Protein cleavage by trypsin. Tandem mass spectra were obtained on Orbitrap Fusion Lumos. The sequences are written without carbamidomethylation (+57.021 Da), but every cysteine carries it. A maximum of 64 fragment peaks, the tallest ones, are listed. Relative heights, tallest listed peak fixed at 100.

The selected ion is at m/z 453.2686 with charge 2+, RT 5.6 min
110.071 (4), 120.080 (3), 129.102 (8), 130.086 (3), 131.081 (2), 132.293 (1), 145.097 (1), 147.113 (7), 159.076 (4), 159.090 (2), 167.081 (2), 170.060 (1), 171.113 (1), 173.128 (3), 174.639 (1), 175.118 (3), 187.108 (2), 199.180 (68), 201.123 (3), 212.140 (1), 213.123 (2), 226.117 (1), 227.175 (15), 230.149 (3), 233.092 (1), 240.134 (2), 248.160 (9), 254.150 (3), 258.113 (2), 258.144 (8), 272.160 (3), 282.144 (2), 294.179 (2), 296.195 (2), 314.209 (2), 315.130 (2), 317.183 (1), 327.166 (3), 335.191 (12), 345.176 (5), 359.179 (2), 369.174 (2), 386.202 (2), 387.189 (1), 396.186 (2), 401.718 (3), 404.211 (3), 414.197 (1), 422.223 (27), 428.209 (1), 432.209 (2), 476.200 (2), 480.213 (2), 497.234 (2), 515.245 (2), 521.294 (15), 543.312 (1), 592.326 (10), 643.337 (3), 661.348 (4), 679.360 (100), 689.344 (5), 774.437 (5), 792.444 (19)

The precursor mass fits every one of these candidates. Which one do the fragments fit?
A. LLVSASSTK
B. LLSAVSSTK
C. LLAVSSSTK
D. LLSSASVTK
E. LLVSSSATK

Select B (LLSAVSSTK). Matched b and y ions per candidate: 7 for A, 10 for B, 7 for C, 7 for D and 5 for E.

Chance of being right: 0.99
Peak labels: 129.10 (y1-H2O) | 130.09 (y1-NH3) | 131.08 (int(SA-CO)) | 147.11 (y1) | 159.08 (int(SA)) | 171.11 (int(AV)) | 173.13 (int(LS-CO)) | 187.11 (int(VS)) | 199.18 (a2) | 201.12 (int(LS)) | 227.18 (b2) | 230.15 (y2-H2O) | 240.13 (int(SAV-H2O)) | 248.16 (y2) | 254.15 (int(LSA-H2O)) | 258.14 (int(SAV)) | 272.16 (int(LSA)) | 296.20 (b3-H2O) | 314.21 (b3) | 317.18 (y3-H2O) | 335.19 (y3) | 345.18 (int(SAVS)) | 404.21 (y4-H2O) | 422.22 (y4) | 521.29 (y5) | 592.33 (y6) | 661.35 (y7-H2O) | 679.36 (y7) | 774.44 (y8-H2O) | 792.44 (y8)